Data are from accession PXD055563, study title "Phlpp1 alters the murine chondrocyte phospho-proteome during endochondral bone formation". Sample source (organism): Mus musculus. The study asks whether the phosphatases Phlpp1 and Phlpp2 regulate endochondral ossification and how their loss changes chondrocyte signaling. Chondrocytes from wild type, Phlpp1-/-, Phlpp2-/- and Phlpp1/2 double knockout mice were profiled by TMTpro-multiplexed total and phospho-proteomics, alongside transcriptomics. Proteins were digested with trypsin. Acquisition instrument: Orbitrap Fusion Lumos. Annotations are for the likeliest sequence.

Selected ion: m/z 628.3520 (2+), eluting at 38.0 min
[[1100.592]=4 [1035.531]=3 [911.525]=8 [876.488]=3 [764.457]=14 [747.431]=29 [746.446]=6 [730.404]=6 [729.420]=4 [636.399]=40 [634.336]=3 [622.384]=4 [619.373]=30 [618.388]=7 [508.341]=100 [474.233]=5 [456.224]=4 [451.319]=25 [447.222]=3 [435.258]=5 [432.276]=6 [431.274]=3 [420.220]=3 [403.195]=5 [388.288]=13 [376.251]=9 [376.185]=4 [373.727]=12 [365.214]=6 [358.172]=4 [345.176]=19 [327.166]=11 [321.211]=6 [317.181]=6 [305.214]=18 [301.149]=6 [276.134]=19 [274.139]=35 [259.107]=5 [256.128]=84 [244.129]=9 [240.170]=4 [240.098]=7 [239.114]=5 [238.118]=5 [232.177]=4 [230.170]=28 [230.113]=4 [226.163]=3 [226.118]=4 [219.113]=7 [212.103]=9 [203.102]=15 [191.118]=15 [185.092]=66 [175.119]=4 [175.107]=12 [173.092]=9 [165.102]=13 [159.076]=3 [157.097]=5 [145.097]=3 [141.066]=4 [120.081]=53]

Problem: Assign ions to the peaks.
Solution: {"y(1) +K(+304.21)": 451.319, "y(2) +G": 508.341, "y(3) +Q": 636.399, "y(4) +Q": 764.457, "y(5) +F": 911.525, "b(2) +TT": 203.102, "b(3) +A": 274.139, "b(4) +A": 345.176, "y(3)-H2O": 618.388, "y(3)-NH3": 619.373, "y(4)-H2O": 746.446, "y(4)-NH3": 747.431, "b(2)-H2O": 185.092, "b(3)-H2O": 256.128, "b(4)-H2O": 327.166, "b(5)-H2O": 474.233, "a(2)": 175.107, "a(4)": 317.181, "int TA-CO": 145.097, "int TA": 173.092, "int AF-CO": 191.118, "int AF": 219.113, "int TAA-H2O": 226.118, "int TAA": 244.129, "int FQ": 276.134, "imm(F)": 120.081, "tag ion": 305.214}

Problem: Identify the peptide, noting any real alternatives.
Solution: TTAAFQQGK(+304.21) (0.99)

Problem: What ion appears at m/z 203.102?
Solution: m/z 203.102: b(2), the first 2 residues (TT), charge 1+.

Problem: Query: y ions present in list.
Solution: y1, y2, y3, y4 and y5.

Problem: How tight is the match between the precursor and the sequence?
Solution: The mass error is +0.1 ppm, as the calculated m/z is 628.3519.